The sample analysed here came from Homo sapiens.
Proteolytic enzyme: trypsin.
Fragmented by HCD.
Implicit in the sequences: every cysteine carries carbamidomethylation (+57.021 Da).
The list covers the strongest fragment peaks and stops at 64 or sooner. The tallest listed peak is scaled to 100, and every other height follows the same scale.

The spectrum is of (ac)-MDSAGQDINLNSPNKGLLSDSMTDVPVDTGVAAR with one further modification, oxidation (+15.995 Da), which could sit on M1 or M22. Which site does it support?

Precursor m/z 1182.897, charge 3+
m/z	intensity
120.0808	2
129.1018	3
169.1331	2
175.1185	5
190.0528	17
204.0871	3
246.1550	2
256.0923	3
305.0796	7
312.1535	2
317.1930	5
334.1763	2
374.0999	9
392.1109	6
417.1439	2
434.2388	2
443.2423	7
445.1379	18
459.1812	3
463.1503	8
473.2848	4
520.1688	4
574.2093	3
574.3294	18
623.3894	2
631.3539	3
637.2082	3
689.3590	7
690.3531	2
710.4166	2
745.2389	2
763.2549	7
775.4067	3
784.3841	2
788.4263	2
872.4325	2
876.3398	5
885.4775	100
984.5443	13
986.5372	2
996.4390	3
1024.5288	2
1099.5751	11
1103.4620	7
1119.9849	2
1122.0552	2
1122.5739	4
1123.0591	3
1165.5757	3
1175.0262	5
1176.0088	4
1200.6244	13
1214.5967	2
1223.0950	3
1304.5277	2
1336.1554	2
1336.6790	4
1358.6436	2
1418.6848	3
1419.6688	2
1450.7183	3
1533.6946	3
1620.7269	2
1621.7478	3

The modification lies on M1, hence (ac)-M(ox)DSAGQDINLNSPNKGLLSDSMTDVPVDTGVAAR. Take b1 at 190.0528, b2 at 305.0796 and b4 at 463.1503: this evidence fits M1 and not M22.

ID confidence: confident
Identified fragments: y9 (885.4775); y6 (574.3294); b4-18 (445.1379); b1 (190.0528); y10 (984.5443); y12 (1200.6244); y11 (1099.5751); b3-18 (374.0999); b4 (463.1503); y7 (689.3590); b2 (305.0796); b10 (1103.4620); b7 (763.2549); y9^2 (443.2423); b3 (392.1109); y3 (317.1930); y1 (175.1185); b8 (876.3398); b5 (520.1688); y5 (473.2848); y14 (1418.6848); y23^2 (1165.5757); y15 (1533.6946); int. DVP (312.1535); y22^2 (1122.0552); b7-18 (745.2389); y16 (1620.7269); y26^2 (1336.1554); int. PNKGLL (623.3894); y2 (246.1550); b12 (1304.5277); y9-18^2 (434.2388); y8 (788.4263)